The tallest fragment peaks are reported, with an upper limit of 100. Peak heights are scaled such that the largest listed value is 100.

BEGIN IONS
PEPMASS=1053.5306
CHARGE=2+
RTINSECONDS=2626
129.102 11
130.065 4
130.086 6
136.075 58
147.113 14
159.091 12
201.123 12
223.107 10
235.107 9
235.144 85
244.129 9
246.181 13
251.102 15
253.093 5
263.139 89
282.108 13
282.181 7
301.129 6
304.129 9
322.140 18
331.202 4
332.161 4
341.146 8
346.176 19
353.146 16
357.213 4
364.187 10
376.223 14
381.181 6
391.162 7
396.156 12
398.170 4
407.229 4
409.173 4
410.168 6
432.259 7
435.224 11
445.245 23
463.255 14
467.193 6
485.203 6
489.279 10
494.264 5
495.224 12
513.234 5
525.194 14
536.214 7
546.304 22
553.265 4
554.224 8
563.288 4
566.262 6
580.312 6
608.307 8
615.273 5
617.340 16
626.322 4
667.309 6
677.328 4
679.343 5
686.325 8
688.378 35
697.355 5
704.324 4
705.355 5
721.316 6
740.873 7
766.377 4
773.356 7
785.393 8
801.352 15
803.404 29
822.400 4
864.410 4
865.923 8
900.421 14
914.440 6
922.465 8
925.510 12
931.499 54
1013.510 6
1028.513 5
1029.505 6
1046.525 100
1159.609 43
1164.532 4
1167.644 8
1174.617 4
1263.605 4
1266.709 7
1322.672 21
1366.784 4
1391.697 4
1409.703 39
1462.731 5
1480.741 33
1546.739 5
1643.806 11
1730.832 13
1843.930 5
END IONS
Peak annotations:
mz,ion
147.113,y1
246.181,y2
432.259,y3
489.279,y4
546.304,y5
617.340,y6
688.378,y7
803.404,y8
931.499,y9
1046.525,y10
1159.609,y11
580.312,y11^2+
1322.672,y12
1409.703,y13
705.355,y13^2+
1480.741,y14
740.873,y14^2+
1643.806,y15
822.400,y15^2+
1730.832,y16
865.923,y16^2+
1843.930,y17
922.465,y17^2+
263.139,b2
376.223,b3
463.255,b4
626.322,b5
697.355,b6
129.102,y1-18
130.086,y1-17
785.393,y8-18
1028.513,y10-18
1029.505,y10-17
1391.697,y13-18
1462.731,y14-18
445.245,b4-18
608.307,b5-18
679.343,b6-18
766.377,b7-18
235.144,a2
201.123,internal-LS
223.107,internal-SY-28
235.107,internal-YA
244.129,internal-N(+0.98)K
251.102,internal-SY
301.129,internal-GGW
304.129,internal-SYA-18
322.140,internal-SYA
346.176,internal-LSY-18
357.213,internal-IN(+0.98)K
364.187,internal-LSY
409.173,internal-SYAS
435.224,internal-LSYA
485.203,internal-YASY
136.075,Imm-Y
159.091,Imm-W
Best hit: YVLSYASYIN(+0.98)KDAAGGWVK (prob. 99%)
Mods: deamidation on N10; Formula: C99H144N22O29; Calculated monoisotopic mass: 2105.0470 Da; Precursor mass error: -0.1 ppm; Share of listed intensity explained: 77%; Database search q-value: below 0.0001; Order taken from the database: Y1-V2

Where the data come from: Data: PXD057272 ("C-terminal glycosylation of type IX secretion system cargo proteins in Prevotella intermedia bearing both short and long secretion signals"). In terms of species, the sample is from Prevotella intermedia ATCC 25611 = DSM 20706. Cleavage enzyme: trypsin. Acquired on Orbitrap Fusion Lumos.